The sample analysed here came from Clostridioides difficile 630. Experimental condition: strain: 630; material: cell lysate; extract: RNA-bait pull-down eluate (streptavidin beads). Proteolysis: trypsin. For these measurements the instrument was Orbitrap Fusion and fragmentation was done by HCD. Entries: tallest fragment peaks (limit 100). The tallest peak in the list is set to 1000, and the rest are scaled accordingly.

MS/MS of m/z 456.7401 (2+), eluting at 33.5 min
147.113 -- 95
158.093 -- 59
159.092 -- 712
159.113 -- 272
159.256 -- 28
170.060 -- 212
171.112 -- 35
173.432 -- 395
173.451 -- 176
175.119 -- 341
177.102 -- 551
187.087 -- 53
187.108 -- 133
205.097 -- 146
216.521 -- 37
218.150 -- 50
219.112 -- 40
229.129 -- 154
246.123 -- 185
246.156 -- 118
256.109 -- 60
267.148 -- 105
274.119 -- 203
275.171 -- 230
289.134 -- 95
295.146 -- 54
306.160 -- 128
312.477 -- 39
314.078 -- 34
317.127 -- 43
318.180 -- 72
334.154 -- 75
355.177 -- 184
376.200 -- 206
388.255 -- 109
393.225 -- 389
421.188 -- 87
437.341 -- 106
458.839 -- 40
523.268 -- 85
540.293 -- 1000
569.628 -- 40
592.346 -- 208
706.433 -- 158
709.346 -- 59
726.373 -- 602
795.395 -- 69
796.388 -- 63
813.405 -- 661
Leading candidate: VSWFFAR
Confidence in the match: secure
PTMs: none | Molecular formula: C46H61N11O9 | Calculated mass: 911.4654 Da | Intensity explained: 66% | Bond coverage: 6 of 6 | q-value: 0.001 | Protein: Acetoin dehydrogenase E1 component (TPP-dependent alpha subunit) (acoA, Q18CB6) | Species: Clostridioides difficile | Observed mass: 911.466 Da | Residues the ladder does not order: none
Identified fragments: 158.093 [y1-NH3], 159.092 [imm(W)], 159.113 [a2], 175.119 [y1], 187.108 [b2], 219.112 [int FA], 229.129 [y2-NH3], 246.123 [int SW-CO], 246.156 [y2], 256.109 [int SW-H2O], 267.148 [int FF-CO], 274.119 [int SW], 295.146 [int FF], 306.160 [int WF-CO], 334.154 [int WF], 355.177 [b3-H2O], 376.200 [y3-NH3], 393.225 [y3], 421.188 [int SWF], 523.268 [y4-NH3], 540.293 [y4], 709.346 [y5-NH3], 726.373 [y5], 795.395 [y6-H2O], 813.405 [y6]
Apparently also in the isolation window: GFLGFIGAK (2+), giving 147.113 [y1], 205.097 [b2], 218.150 [y2], 275.171 [y3], 318.180 [b3], 388.255 [y4], 592.346 [y6]